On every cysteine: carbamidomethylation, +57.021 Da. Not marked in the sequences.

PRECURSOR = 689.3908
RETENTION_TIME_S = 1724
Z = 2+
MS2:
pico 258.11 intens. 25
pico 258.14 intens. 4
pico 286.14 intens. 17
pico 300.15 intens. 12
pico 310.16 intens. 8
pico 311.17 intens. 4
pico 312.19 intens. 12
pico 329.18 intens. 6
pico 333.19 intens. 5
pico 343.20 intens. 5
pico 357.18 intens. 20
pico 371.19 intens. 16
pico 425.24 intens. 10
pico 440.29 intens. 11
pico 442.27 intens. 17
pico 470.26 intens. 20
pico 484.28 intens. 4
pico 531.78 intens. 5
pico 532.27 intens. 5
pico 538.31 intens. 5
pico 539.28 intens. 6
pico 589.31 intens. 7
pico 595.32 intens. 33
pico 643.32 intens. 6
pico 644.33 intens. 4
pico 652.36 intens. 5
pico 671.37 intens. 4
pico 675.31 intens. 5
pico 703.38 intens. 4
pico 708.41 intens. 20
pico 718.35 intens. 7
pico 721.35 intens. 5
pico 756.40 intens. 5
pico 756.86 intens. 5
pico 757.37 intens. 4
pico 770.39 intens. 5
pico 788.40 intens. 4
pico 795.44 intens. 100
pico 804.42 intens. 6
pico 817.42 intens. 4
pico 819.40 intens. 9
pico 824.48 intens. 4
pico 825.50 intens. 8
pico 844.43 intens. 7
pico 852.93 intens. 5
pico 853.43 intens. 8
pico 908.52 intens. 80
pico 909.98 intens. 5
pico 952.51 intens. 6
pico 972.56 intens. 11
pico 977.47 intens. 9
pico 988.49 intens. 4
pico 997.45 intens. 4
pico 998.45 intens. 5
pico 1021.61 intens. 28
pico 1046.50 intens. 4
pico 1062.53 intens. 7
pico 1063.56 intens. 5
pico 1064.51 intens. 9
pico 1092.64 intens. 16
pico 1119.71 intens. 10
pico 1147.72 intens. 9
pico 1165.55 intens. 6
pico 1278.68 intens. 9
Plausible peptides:
1) VGEALISLGYVTR - confident, 99%
Modifications: none | Molecular formula: C62H104N16O19 | Mass error: +0.5 ppm | Cleavages seen: 8 of 12 | Taxon: Myxococcus xanthus | Observed mass: 1376.767 Da
Interpreted peaks: GEA internal = 258.11, a3 = 258.14, b3 = 286.14, a4 = 329.18, b4 = 357.18, GEAL internal = 371.19, a5 = 442.27, b5 = 470.26, y4 = 538.31, y5 = 595.32, b7-H2O = 652.36, y6 = 708.41, y7 = 795.44, y8 = 908.52, y9 = 1021.61, y10 = 1092.64, y12 = 1278.68

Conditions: Organism(s): Myxococcus xanthus. The sample: material: cells; treatment: biotin 100 µM and cephalexin 35 µg/ml; time: 4 h; medium: 1% CTT liquid medium; extract: streptavidin enrichment of biotinylated proteins, on-bead tryptic digest. enzyme=trypsin. MS instrument: Orbitrap Exploris 480 | fragmentation: HCD.